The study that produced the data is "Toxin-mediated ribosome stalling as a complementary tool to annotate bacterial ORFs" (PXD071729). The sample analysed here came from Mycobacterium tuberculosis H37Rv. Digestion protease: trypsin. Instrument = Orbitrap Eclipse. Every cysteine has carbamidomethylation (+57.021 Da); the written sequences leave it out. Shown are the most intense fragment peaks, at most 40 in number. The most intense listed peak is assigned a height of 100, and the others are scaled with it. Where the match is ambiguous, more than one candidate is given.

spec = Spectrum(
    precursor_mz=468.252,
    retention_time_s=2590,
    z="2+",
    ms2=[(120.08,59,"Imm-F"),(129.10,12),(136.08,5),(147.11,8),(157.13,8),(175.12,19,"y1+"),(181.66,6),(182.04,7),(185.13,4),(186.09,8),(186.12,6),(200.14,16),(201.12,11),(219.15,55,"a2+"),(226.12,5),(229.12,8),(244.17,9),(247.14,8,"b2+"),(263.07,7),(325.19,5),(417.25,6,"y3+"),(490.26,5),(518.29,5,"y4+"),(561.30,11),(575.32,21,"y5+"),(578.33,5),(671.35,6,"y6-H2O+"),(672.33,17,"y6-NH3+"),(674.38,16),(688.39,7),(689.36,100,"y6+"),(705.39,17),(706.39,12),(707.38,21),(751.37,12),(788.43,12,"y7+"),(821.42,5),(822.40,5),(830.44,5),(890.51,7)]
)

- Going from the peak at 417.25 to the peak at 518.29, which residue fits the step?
  Subtraction gives 101.04, which matches the residue mass of threonine (T) (101.05).

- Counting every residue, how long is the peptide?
  Its length is 8 residues.

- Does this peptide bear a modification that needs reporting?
  None to report.

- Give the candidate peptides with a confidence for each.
  1. FVNGTLER, probability 99%
Probably mixed in: DM(+15.99)LAEVSR (2+), giving b2+ 263.07, y4+ 490.26, y5+ 561.30, y6+ 674.38, y7+ 821.42